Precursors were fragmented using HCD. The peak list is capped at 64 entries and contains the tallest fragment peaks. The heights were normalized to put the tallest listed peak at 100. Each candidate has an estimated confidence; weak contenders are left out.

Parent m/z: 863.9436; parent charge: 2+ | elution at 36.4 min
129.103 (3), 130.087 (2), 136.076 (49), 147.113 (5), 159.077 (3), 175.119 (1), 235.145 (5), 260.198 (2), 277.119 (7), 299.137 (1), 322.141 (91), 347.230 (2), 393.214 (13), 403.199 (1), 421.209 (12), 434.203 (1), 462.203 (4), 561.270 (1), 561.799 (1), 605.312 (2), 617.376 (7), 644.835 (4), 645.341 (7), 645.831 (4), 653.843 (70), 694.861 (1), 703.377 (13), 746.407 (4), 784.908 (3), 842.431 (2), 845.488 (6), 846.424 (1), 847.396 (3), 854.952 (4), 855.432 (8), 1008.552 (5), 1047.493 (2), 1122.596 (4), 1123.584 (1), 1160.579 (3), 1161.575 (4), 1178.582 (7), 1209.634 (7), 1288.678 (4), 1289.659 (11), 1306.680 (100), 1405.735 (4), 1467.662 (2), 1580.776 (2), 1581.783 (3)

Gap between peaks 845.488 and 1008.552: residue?
Subtraction gives 163.064, which matches the residue mass of tyrosine (Y) (163.063).

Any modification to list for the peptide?
Negative.

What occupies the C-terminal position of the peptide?
Leucine or isoleucine [L/I].

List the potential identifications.
TGYVPSNYVERKNSL (confident, 99%)

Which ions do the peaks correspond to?
617.376 [y5]; 845.488 [y7 +VE]; 1008.552 [y8 +Y]; 1122.596 [y9 +N]; 561.799 [y9²⁺]; 1209.634 [y10 +S]; 605.312 [y10²⁺]; 1306.680 [y11 +P]; 653.843 [y11²⁺]; 1405.735 [y12 +V]; 703.377 [y12²⁺]; 784.908 [y13²⁺ +Y]; 159.077 [b2 +TG]; 322.141 [b3 +Y]; 421.209 [b4 +V]; 1288.678 [y11-H2O]; 1289.659 [y11-NH3]; 644.835 [y11-H2O²⁺]; 694.861 [y12-NH3²⁺]; 403.199 [b4-H2O]; 393.214 [a4]; 855.432 [precursor-NH3²⁺]; 299.137 [internal PSN]; 462.203 [internal PSNY]; 561.270 [internal PSNYV]; 136.076 [imm(Y)]